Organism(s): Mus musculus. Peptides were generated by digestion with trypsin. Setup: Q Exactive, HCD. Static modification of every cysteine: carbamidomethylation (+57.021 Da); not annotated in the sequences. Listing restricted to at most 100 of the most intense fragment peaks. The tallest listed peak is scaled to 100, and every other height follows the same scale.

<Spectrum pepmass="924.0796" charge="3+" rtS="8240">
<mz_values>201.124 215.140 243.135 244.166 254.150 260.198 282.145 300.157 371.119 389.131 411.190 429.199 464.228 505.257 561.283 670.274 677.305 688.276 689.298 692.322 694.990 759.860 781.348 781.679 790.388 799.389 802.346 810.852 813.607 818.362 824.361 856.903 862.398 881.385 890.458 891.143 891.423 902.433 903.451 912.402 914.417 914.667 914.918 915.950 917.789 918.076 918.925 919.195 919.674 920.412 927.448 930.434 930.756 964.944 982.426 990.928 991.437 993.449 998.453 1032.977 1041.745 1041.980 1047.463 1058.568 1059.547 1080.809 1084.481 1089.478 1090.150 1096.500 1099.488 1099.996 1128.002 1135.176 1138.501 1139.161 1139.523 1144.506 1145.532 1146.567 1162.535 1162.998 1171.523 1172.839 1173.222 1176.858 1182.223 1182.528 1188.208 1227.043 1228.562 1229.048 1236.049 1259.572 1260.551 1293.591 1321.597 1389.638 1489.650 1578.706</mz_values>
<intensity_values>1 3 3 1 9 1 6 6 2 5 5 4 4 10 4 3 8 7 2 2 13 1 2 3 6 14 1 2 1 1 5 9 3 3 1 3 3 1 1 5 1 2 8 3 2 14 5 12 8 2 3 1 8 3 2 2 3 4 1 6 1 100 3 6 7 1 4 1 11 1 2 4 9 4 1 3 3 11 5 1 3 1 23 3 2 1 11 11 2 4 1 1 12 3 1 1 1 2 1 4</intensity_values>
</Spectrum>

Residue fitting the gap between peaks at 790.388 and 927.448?
They sit 137.060 apart, and that matches histidine (H) (residue mass 137.059).

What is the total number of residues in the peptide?
25 residues.

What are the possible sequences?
{"EGIESGDPGTDDGRFYFHLGDAMQR": "secure"}

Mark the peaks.
505.257 = y4, 677.305 = y6, 790.388 = y7, 927.448 = y8, 464.228 = y8++, 799.389 = y13++, 856.903 = y14++, 914.417 = y15++, 964.944 = y16++, 993.449 = y17++, 1041.980 = y18++, 1099.488 = y19++, 1128.002 = y20++, 1171.523 = y21++, 1236.049 = y22++, 824.361 = y22+++, 300.157 = b3, 429.199 = b4, 688.276 = b7, 990.928 = b18++, 1047.463 = b19++, 1032.977 = y18-H2O++, 1162.998 = y21-NH3++, 1227.043 = y22-H2O++, 282.145 = b3-H2O, 411.190 = b4-H2O, 670.274 = b7-H2O, 918.076 = p-H2O+++, 215.140 = internal IE-CO, 243.135 = internal IE, 389.131 = internal ESGD, 561.283 = internal YFHL, 991.437 = b18++ isotope, 1099.996 = y19++ isotope